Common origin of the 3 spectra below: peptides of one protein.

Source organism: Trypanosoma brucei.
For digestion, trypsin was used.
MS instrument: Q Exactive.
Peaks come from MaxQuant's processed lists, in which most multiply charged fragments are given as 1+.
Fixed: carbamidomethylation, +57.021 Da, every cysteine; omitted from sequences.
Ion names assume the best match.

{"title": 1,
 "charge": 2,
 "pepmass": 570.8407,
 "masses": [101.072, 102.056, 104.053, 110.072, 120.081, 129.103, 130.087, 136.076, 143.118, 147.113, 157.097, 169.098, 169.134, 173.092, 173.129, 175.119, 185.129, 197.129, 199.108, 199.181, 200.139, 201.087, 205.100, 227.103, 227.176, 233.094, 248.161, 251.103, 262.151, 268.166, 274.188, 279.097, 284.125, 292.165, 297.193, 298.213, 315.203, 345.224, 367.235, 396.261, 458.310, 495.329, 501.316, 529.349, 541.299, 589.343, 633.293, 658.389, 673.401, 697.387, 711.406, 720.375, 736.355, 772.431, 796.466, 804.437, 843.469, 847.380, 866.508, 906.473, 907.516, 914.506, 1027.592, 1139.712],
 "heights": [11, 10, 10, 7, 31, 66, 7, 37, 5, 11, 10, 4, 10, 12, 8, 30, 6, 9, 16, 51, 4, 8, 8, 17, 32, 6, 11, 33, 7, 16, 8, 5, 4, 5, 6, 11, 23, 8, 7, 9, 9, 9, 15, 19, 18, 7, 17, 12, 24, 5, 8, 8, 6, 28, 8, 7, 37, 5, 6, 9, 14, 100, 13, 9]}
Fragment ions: y(1) +R (175.119); y(2) +V (274.188); y(3) +A (345.224); y(4) +I (458.310); y(5) +A (529.349); y(6) +E (658.389); y(7) +N (772.431); y(8) +A (843.469); y(9) +A (914.506); y(10) +L (1027.592); b(2) +IL (227.176); b(3) +A (298.213); a(2) (199.181); E immonium (102.056)
Sequence: ILAANEAIAVR (confidence 0.99)

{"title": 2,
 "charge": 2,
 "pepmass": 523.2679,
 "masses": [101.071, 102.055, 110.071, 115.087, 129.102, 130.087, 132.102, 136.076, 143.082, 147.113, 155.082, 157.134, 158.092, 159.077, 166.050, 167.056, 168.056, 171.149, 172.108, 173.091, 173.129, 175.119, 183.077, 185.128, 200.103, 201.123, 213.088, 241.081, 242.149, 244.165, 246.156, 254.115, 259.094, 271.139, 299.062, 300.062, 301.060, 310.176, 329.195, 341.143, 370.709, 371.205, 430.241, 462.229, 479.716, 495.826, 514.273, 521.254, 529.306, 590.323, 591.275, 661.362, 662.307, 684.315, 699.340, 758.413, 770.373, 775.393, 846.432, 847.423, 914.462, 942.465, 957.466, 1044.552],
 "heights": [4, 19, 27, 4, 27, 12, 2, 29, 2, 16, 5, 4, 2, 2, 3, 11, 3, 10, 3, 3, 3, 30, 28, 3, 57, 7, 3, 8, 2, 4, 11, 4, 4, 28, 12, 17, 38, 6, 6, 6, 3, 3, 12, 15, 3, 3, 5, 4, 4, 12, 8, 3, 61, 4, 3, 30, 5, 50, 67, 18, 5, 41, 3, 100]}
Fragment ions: y(1) +R (175.119); y(2) +A (246.156); y(4) +SE (462.229); y(5) +E (591.275); y(6) +A (662.307); y(7) +L (775.393); y(8) +A (846.432); b(2) +AQ (200.103); b(3) +A (271.139); y(1)-NH3 (158.092); y(9)-NH3 (957.466); b(2)-NH3 (183.077); b(3)-NH3 (254.115); a(2) (172.108); Q immonium (101.071); E immonium (102.055)
Sequence: AQALAESEAR (confidence 0.99)

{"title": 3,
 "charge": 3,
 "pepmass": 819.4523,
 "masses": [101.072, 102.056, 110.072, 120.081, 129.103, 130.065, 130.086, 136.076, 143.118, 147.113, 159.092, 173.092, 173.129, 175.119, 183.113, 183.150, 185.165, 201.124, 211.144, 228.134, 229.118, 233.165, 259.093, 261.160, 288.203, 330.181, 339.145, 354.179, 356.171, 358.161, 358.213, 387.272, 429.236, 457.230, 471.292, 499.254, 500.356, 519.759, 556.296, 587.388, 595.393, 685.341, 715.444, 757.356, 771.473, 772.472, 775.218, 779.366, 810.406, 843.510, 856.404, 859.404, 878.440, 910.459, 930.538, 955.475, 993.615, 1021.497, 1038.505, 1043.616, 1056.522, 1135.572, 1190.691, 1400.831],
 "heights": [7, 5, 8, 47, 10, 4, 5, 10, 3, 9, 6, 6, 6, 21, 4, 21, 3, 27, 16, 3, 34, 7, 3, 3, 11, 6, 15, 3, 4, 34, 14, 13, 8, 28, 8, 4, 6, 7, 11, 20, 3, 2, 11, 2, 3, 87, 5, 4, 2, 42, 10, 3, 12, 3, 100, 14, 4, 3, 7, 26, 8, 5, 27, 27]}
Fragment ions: y(1) +R (175.119); y(2) +L (288.203); y(3) +V (387.272); y(4) +L (500.356); y(5) +S (587.388); y(6) +Q (715.444); y(7) +G (772.472); y(8) +A (843.510); y(9) +S (930.538); y(10) +L (1043.616); y(11) +F (1190.691); y(13) +PI (1400.831); b(2) +VE (229.118); b(3) +E (358.161); b(4) +V (457.230); b(5) +V (556.296); b(6) +E (685.341); b(8) +GN (856.404); b(9) +V (955.475); b(10) +T (1056.522); b(10)-H2O (1038.505); b(11)-H2O (1135.572); a(2) (201.124); a(4) (429.236); internal PI-CO (183.150); internal PI (211.144); internal IF-CO (233.165); internal EE (259.093); internal IF (261.160); internal PIF (358.213); Q immonium (101.072); E immonium (102.056); F immonium (120.081)
Sequence: VEEVVEGNVTPIFLSAGQSLVLR (confidence 0.99)

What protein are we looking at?
Major vault protein, putative (Tb10.70.5840, Q38C44).

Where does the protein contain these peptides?
ILAANEAIAVR (112-122), VEEVVEGNVTPIFLSAGQSLVLR (171-193), AQALAESEAR (729-738).

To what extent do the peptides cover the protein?
5% of the protein: 44 of 863 residues.